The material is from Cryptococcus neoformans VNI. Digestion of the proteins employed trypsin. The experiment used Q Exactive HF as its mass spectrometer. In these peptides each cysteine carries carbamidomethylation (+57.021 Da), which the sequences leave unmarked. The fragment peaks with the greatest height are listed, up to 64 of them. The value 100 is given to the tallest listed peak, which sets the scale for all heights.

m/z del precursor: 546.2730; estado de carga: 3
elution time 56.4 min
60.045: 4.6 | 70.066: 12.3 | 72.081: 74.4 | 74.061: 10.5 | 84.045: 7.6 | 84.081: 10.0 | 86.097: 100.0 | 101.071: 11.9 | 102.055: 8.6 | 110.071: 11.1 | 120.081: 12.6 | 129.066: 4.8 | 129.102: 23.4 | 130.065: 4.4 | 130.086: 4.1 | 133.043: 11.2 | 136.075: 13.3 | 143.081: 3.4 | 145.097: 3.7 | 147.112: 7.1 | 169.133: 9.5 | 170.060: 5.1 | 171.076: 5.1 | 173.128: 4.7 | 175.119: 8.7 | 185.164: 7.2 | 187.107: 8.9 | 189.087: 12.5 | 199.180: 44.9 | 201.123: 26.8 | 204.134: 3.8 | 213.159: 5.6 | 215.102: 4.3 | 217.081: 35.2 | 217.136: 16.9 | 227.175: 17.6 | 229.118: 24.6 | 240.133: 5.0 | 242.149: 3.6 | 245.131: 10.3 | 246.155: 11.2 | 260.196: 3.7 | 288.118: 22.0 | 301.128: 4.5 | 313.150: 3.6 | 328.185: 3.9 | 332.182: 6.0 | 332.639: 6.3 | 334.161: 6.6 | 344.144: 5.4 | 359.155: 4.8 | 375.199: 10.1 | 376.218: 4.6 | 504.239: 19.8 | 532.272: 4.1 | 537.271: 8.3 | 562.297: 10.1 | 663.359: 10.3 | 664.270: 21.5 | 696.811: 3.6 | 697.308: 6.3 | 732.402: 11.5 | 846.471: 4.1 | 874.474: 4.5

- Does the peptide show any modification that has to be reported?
  No, none.

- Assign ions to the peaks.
  * 175.119 = y1
* 246.155 = y2
* 375.199 = y3
* 504.239 = y4
* 664.270 = y5
* 332.639 = y5(2+)
* 227.175 = b2
* 696.811 = y11-H2O(2+)
* 697.308 = y11-NH3(2+)
* 199.180 = a2
* 187.107 = int(DV-CO)
* 215.102 = int(DV)
* 242.149 = int(LQ)
* 72.081 = immonium V
* 84.045 = immonium E-H2O
* 84.081 = immonium K-NH3
* 86.097 = immonium L/I
* 101.071 = immonium Q
* 102.055 = immonium E
* 120.081 = immonium F
* 133.043 = immonium C(cam)

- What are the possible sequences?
  LLQKEFDVCEEAR - confident, 99%

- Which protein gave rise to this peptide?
  Phosphatidylglycerol/phosphatidylinositol transfer protein (CNAG_07442, J9VR40), residues 110 to 122.

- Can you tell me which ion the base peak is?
  At m/z 86.097: immonium L/I, corresponding to the immonium ion of leucine or isoleucine.

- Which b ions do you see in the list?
  b2.